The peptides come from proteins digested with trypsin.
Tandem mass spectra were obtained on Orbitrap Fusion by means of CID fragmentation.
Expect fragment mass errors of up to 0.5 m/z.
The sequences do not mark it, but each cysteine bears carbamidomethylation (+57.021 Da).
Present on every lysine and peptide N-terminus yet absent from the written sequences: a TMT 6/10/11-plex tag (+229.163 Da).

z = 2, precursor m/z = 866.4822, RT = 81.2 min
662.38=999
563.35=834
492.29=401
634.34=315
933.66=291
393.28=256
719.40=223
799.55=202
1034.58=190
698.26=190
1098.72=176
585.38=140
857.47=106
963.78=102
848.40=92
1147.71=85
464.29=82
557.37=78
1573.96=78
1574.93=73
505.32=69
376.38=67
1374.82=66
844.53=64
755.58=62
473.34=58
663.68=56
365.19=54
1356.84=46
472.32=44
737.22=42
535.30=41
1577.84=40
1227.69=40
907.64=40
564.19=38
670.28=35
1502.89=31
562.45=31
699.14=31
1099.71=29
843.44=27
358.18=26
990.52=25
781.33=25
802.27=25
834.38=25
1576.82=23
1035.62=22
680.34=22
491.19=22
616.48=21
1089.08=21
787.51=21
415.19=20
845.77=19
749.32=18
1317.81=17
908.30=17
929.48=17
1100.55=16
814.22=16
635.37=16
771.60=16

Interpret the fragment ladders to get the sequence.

Precursor (2+) at m/z 866.4822: neutral mass 1730.950 Da.

y series from the C-terminal end, starting value H2O + H+ (19.018):
y1 376.38: +357.36 = K(+229.16)
y2 505.32: +128.94 = E
y3 634.34: +129.02 = E
y(n) 933.66: +299.32 = a gap, perhaps L/I + W
y(n) 1034.58: +100.92 = T
y(n) 1147.71: +113.13 = L/I
y(n) 1374.82: +227.11 = a gap, perhaps A + R, or L/I + N, or Q + V
How far from the last y ion to MH+? 357.14 = a gap, perhaps Q, or A + G, after taking off the terminal +229.16

b ions, from the N-terminus, starting at a proton (1.007):
b(n) 472.32: +471.31 = a gap, perhaps E + L/I, or N + Q, after taking off the terminal +229.16
b(n) 585.38: +113.06 = L/I
b(n) 698.26: +112.88 = L/I
b(n) 799.55: +101.29 = T
b(n) 1098.72: +299.17 = a gap, perhaps L/I + W
b(n) 1227.69: +128.97 = E
Step from the last b ion to MH+ less water: 486.26 = a gap, perhaps E + K(+229.16)

Given the precursor mass, the b ion at 472.32 and the y ion at 1374.82 break bonds that are 114.18 apart: tentatively N, or G + G

These steps get as far as [357.14 Da][114.18 Da]LLT[299.17 Da]EEK, leaving the gaps open. L is written for L/I.

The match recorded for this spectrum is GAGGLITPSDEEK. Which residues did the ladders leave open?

[+229.1629]-GA accounts for the 357.14 gap (calc. 357.222).
GG accounts for the 114.18 gap (calc. 114.043).
PSD accounts for the 299.17 gap (calc. 299.112).
The peptide's calculated mass is 1730.946 Da.

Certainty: 99%
Ions assigned: 376.38 = y1 | 472.32 = b4 | 505.32 = y2 | 557.37 = a5 | 585.38 = b5 | 616.48 = y3-H2O | 634.34 = y3 | 635.37 = y3 13C | 680.34 = b6-H2O | 698.26 = b6 | 699.14 = b6 13C | 799.55 = b7 | 857.47 = parent-H2O^2 | 933.66 = y6 | 1034.58 = y7 | 1035.62 = y7 13C | 1098.72 = b10 | 1099.71 = b10 13C | 1147.71 = y8 | 1227.69 = b11 | 1374.82 = y11